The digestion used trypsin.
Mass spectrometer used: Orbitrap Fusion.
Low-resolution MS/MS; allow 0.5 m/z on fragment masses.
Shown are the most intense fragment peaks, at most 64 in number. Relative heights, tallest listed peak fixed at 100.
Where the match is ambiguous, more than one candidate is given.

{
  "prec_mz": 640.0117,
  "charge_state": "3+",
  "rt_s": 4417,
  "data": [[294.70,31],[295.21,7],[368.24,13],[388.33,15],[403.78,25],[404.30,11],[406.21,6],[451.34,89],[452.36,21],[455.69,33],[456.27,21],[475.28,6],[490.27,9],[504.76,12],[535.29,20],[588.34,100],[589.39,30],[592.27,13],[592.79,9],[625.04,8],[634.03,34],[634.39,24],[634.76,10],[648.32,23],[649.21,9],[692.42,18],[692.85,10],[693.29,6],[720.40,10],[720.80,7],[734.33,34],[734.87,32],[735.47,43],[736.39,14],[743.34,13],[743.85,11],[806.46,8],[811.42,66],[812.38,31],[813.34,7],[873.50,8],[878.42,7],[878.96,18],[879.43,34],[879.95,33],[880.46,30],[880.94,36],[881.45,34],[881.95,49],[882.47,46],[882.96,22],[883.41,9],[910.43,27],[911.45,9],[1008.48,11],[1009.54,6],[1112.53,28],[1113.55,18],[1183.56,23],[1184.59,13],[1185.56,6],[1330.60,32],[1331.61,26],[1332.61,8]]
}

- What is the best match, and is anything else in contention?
    [+304.2071]-DDLYVSDAFHK[+304.2071] (99%)

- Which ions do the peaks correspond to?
  294.70 y2²⁺
368.24 y3²⁺
403.78 y4²⁺
406.21 b4²⁺
451.34 y1
452.36 y1 M+1
455.69 b5²⁺
490.27 b6-H2O²⁺
504.76 y6²⁺
535.29 b2
588.34 y2
589.39 y2 M+1
592.27 b8²⁺
634.03 precursor-H2O³⁺
648.32 b3
649.21 b3 M+1
692.42 y9²⁺
734.33 b10²⁺
735.47 y3
736.39 y3 M+1
806.46 y4
811.42 b4
812.38 b4 M+1
910.43 b5
911.45 b5 M+1
1008.48 y6
1009.54 y6 M+1
1112.53 b7
1113.55 b7 M+1
1183.56 b8
1184.59 b8 M+1
1330.60 b9
1331.61 b9 M+1

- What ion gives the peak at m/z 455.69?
  At m/z 455.69 the ion is b5²⁺, which denotes the first 5 residues (DDLYV), charge 2+.

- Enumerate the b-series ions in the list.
  b2, b3, b4, b5, b7, b8, b9 and b10.

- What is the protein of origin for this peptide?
  Antithrombin-III (SERPINC1, A0N066), residues 392 to 402.